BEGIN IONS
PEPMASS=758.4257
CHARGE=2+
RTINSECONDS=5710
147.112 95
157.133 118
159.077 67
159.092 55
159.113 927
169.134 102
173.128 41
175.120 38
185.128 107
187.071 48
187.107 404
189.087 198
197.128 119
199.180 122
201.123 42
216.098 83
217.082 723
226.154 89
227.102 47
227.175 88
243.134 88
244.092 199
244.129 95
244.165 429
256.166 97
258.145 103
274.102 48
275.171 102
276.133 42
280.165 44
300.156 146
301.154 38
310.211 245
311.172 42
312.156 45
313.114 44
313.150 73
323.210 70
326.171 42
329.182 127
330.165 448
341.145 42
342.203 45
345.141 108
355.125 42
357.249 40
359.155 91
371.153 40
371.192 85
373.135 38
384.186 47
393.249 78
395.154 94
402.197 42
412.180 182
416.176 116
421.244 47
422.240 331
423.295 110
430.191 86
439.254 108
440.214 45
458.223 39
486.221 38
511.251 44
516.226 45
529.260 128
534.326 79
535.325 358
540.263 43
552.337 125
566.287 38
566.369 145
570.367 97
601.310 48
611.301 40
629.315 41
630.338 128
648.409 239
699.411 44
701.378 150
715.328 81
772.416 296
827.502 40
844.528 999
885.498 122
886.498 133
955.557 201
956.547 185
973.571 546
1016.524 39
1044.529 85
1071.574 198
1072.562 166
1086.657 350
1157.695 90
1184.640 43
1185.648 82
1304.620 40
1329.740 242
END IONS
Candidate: SVGN[Deamidated]AIEPVILFQK 99%
Modifications: deamidation on N4 | Molecular formula: C70H114N16O21 | Explained intensity: 56% | Cleavages seen: 11 of 13 | Taxon: Rattus norvegicus | Order not fixed by the main ion series: S1-V2, P8-V9
Identified fragments:
| m/z | ion |
|---|---|
| 844.528 | y7+ |
| 159.113 | a2+ |
| 973.571 | y8+ |
| 187.107 | b2+ |
| 535.325 | y4+ |
| 1086.657 | y9+ |
| 422.240 | y3+ |
| 310.211 | internal PVI |
| 1329.740 | y12+ |
| 648.409 | y5+ |
| 955.557 | y8-H2O+ |
| 244.092 | internal GN[Deamidated]A |
| 956.547 | y8-NH3+ |
| 412.180 | b5-H2O+ |
| 300.156 | internal N[Deamidated]AI |
| 199.180 | internal IL-CO |
| 197.128 | internal PV |
| 157.133 | internal AI-CO |
| 423.295 | internal PVIL |
| 439.254 | internal IEPV |
| 185.128 | internal AI |
| 258.145 | y2-NH3+ |
| 169.134 | internal PV-CO |
| 275.171 | y2+ |
| 570.367 | internal PVILF |
| 244.129 | b3+ |
| 147.112 | y1+ |
| 359.155 | b4+ |
| 1157.695 | y10+ |
| 243.134 | internal IE |
| 227.175 | internal IL |
| 430.191 | b5+ |
| 159.077 | internal N[Deamidated]A-CO |
| 187.071 | internal N[Deamidated]A |
| 227.102 | internal EP |
| 276.133 | internal FQ |
| 402.197 | a5+ |
| 326.171 | internal EPV |
| 341.145 | b4-H2O+ |
| 827.502 | y7-NH3+ |

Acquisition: The sample is from Rattus norvegicus. Digestion enzyme: trypsin. Acquisition details: instrument Q Exactive, fragmentation HCD.